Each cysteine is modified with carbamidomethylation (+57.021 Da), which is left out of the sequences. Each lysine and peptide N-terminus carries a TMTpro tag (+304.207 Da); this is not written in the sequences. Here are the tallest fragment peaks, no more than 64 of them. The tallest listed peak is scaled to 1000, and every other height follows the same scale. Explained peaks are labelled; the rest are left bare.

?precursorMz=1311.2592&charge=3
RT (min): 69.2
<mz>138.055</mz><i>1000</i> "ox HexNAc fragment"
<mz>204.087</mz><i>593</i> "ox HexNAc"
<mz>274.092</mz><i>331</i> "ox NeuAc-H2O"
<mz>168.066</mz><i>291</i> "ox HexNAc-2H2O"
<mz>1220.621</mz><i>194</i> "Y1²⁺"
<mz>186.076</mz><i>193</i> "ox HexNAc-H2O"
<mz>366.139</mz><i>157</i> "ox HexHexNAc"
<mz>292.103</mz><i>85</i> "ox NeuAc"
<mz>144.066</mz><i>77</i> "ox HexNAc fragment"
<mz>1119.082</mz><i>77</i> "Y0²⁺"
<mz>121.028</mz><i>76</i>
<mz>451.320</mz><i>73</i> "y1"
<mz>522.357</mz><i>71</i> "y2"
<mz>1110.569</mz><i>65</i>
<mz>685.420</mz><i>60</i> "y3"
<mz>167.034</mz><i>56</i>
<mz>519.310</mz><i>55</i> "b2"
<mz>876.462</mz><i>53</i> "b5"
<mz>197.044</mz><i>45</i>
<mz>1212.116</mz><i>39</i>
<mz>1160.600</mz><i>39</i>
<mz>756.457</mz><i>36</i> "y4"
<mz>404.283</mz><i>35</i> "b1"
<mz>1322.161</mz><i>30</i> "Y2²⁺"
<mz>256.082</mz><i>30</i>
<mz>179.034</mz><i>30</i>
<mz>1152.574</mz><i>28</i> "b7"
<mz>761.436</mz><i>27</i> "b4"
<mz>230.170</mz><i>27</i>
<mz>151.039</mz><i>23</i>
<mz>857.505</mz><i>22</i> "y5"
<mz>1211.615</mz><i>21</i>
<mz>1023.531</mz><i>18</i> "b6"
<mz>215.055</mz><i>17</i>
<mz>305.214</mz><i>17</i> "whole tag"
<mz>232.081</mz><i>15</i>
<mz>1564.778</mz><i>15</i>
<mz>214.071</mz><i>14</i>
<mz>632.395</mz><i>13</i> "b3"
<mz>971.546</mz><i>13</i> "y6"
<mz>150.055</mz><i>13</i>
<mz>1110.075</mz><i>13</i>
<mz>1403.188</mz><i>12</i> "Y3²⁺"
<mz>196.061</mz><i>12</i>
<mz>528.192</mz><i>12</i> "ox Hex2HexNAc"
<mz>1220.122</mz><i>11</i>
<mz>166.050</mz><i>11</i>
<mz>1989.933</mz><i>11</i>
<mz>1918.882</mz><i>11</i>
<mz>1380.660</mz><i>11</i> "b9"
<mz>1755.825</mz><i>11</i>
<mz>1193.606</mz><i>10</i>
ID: VDLEDFENNTAYAK carrying about 1695 Da of N-glycan of unsettled composition, 0.90
Observed mass: 3930.756 Da

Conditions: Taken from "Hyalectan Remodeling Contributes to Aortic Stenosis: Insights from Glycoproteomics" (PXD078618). Taxonomy: Homo sapiens. Digested with trypsin. Fragmentation was carried out by HCD, with Orbitrap Ascend as the instrument.